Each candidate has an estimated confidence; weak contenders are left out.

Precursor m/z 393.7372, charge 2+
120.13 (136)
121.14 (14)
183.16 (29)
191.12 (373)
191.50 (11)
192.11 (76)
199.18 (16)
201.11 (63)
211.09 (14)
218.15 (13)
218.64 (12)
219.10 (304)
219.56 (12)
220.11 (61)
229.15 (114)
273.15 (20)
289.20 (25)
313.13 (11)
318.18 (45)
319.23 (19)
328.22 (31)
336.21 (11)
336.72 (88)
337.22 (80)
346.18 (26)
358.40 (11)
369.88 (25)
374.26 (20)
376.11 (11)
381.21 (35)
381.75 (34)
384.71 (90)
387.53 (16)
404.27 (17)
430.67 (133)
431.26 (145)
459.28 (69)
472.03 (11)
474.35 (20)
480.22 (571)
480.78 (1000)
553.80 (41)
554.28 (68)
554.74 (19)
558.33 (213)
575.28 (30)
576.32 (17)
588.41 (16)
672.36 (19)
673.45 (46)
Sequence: LDVLQAK, probability 0.90
Theoretical neutral mass: 785.4647 Da
Bond coverage: 4 of 6
Observed mass: 785.460 Da
Order not shown by the fragments: Q5-K7
Annotated peaks: {"229.15": "b2", "337.22": "y6 2+", "346.18": "y3", "384.71": "precursor-H2O 2+", "459.28": "y4", "558.33": "y5", "673.45": "y6"}

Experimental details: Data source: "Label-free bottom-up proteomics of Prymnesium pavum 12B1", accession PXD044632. Biological source: Prymnesium parvum. The protease here was trypsin. Recorded with CID fragmentation (instrument: Orbitrap Fusion). Expect fragment mass errors of up to 0.5 m/z.